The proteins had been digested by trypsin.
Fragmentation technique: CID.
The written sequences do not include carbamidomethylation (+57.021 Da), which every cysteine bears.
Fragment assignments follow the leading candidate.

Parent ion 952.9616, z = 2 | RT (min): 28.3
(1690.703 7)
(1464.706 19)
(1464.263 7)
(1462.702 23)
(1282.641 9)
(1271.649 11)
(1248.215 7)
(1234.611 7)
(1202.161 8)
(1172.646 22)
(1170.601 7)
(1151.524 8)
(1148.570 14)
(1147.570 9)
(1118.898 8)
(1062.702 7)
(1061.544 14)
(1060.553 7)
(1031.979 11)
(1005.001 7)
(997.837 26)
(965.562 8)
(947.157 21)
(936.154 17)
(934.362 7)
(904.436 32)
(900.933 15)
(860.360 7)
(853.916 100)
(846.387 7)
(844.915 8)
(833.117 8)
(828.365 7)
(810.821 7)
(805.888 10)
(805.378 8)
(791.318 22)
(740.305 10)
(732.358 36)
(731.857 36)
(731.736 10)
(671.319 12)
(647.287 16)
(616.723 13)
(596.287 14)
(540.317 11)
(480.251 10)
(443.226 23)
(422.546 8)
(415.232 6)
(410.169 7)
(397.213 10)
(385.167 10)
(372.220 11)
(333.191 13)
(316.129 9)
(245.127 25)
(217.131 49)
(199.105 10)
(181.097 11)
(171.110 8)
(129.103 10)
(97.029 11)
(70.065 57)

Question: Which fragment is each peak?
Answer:
mz,ion
70.065,imm(P)
129.103,y1-18
171.110,a2
181.097,b2-18
199.105,b2
316.129,int(PMS)
333.191,y2
415.232,a4
443.226,b4
480.251,y3
647.287,int(PFPMSS)
671.319,b6
731.857,y13^2+
732.358,y13^2+ iso1
805.378,y14^2+
844.915,y15-18^2+
853.916,y15^2+
904.436,y16^2+
1060.553,y9
1147.570,y10
1234.611,y11
1462.702,y13

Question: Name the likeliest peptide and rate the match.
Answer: PTPFPMSSPSPALDFWK
Match probability: 0.99

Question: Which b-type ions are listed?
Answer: b2, b4 and b6.

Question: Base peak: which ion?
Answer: The ion at m/z 853.916 is y15^2+, corresponding to the last 15 residues (PFPMSSPSPALDFWK), charge 2+.

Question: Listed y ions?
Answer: y2, y3, y9, y10, y11, y13, y14, y15 and y16.